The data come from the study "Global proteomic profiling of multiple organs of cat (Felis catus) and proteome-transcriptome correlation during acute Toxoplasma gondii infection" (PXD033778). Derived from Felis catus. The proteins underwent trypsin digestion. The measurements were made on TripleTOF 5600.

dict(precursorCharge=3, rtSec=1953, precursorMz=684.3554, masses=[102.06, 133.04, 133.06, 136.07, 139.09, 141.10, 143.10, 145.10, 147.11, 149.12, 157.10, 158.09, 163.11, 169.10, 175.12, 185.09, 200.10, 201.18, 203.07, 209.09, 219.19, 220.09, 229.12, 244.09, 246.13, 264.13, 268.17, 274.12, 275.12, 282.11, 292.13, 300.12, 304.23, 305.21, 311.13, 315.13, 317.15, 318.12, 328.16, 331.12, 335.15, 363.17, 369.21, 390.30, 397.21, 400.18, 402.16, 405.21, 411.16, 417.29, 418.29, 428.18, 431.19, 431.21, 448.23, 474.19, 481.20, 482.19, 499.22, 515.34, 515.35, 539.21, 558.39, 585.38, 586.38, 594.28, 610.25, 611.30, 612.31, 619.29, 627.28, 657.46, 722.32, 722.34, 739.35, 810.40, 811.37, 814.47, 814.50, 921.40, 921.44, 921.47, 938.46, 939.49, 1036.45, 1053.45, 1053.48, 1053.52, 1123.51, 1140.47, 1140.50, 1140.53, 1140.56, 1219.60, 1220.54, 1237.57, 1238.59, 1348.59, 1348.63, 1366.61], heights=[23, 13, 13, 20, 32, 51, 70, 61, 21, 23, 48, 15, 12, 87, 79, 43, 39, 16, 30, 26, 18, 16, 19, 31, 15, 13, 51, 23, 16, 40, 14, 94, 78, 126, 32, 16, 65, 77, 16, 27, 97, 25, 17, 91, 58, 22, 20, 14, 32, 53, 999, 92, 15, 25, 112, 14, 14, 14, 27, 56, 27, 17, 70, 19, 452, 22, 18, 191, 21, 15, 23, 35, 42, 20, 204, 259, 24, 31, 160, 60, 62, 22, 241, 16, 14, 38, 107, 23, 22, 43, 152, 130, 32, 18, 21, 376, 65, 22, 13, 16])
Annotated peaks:
- 102.06: Imm-E
- 133.04: Imm-C(cam)
- 136.07: Imm-Y
- 158.09: y1-NH3
- 169.10: internal PA
- 175.12: y1
- 185.09: internal PS
- 203.07: internal SD
- 229.12: internal VE
- 244.09: internal DQ
- 246.13: internal LC[Carbamidomethyl]-CO
- 264.13: internal QY-CO
- 268.17: internal PAV
- 274.12: internal LC[Carbamidomethyl]
- 282.11: internal PSD-H2O
- 292.13: internal QY
- 300.12: internal PSD
- 315.13: internal DQA
- 318.12: y2-NH3
- 328.16: internal QAQ
- 331.12: internal SDQ
- 335.15: y2
- 390.30: a1
- 397.21: internal PAVE
- 402.16: internal SDQA
- 405.21: internal QYL
- 418.29: b1
- 428.18: internal PSDQ
- 431.21: y3-NH3
- 448.23: y3
- 499.22: internal PSDQA
- 515.35: b2
- 558.39: a3
- 586.38: b3
- 594.28: y4-NH3
- 611.30: y4
- 619.29: y10++
- 627.28: internal PSDQAQ
- 722.32: y5-NH3
- 739.35: y5
- 810.40: y6
- 814.50: b5
- 921.44: y7-NH3
- 938.46: y7
- 1036.45: y8-NH3
- 1053.48: y8
- 1140.50: y9
- 1220.54: y10-NH3
- 1237.57: y10
- 1348.59: y11-H2O
- 1366.61: y11
Rank 1: [iTRAQ8plex]-LPAVEPSDQAQYLC[Carbamidomethyl]R
Certainty: confident, 99%
Modifications: an iTRAQ 8-plex tag on the N-terminus and carbamidomethylation on C14; Chemical formula: C82[13C]7H143N24[15N]O28S; Explained intensity: 74%; Protein's organism: Felis catus; Observed mass: 2050.044 Da